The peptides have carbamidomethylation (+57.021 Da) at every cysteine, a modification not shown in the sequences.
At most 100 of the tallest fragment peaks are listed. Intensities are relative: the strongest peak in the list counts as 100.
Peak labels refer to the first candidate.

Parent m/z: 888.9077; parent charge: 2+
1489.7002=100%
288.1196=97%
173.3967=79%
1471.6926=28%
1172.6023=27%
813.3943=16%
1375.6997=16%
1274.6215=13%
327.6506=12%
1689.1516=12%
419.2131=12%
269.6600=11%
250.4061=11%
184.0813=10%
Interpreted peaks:
| m/z | ion |
|---|---|
| 288.1196 | y3 |
| 813.3943 | b8 |
| 1172.6023 | b11 |
| 1489.7002 | b14 |
| 1471.6926 | b14-H2O |
Call: EGLASAFHLFVDSDPGD (0.60) or something else (0.40)
Observed mass: 1775.801 Da

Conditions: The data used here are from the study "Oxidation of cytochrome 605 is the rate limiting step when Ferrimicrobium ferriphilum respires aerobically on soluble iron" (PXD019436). The sample derives from Ferrimicrobium acidiphilum DSM 19497. Sample conditions: run type: fraction series; strain: DSM 19497; material: cells; fraction: basic reverse phase fraction 11. The digesting enzyme was trypsin. Recorded with HCD fragmentation (instrument: Orbitrap Fusion).